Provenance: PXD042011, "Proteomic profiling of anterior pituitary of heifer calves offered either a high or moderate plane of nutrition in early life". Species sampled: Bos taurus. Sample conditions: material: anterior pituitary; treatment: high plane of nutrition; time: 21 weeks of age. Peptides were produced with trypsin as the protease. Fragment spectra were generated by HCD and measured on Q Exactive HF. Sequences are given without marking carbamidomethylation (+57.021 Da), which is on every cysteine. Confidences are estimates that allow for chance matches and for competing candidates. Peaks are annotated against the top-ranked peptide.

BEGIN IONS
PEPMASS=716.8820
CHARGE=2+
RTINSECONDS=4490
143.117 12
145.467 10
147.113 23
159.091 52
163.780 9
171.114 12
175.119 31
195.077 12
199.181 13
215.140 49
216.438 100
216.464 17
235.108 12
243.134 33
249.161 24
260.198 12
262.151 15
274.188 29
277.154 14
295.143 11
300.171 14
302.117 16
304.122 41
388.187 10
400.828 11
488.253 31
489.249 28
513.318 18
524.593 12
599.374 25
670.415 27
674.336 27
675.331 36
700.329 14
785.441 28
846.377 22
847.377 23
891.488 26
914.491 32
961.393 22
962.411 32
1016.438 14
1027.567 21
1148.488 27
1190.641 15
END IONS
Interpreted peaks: 147.113 y1; 215.140 a2; 243.134 b2; 260.198 y2; 388.187 b3-H2O; 599.374 y5; 670.415 y6; 785.441 y7; 914.491 y8; 1027.567 y9; 1190.641 y10
Top hit: ELYLEDAPLELK
Certainty: 0.99
Other candidates: none in contention
PTMs: none; Elemental formula: C66H105N13O22; Theoretical neutral mass: 1431.7497 Da; Share of listed intensity explained: 26%; Cleavages seen: 8 of 11; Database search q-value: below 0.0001; Protein match: Nucleoporin 210 (NUP210, F1MPW7); Location: 129-140; Precursor neutral mass: 1431.749 Da